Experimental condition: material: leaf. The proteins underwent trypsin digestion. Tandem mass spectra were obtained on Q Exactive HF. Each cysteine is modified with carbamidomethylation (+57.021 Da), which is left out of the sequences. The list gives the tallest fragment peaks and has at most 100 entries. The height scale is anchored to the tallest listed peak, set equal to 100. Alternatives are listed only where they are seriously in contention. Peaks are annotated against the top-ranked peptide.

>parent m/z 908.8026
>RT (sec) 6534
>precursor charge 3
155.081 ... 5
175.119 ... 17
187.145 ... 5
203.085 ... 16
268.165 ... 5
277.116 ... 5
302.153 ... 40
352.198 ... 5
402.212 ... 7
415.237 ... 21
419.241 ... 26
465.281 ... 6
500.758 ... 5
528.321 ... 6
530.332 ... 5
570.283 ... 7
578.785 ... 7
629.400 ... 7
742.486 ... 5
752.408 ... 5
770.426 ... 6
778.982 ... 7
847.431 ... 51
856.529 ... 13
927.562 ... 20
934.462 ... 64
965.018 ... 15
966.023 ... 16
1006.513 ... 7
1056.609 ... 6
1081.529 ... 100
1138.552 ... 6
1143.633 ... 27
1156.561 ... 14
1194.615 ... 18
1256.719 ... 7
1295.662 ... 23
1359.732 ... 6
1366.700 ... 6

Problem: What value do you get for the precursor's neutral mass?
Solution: Using (m/z − 1.00728) × 3, the mass is 2723.386 Da.

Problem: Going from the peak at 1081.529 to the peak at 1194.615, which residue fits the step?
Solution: With a residue mass of 113.084, leucine or isoleucine (L/I) matches the gap of 113.086.

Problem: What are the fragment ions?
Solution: 175.119: y1, 187.145: a2, 352.198: b3, 402.212: y3-NH3, 419.241: y3, 465.281: b4, 500.758: b9^2, 578.785: b11-H2O^2, 752.408: b7-H2O, 770.426: b7, 847.431: y7, 934.462: y8, 1081.529: y9, 1156.561: b11-H2O, 1194.615: y10, 1295.662: y11, 1366.700: y12

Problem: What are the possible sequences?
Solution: LTHLFSATESSLAATLFSPTTEPFR
Chance of being right: 0.99

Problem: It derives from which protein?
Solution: Tyramine N-feruloyltransferase 4/11 (KK1_024547, A0A151SFP1), residues 58 to 82.

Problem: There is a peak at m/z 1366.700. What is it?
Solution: m/z 1366.700 is y12: the last 12 residues (ATLFSPTTEPFR), charge 1+.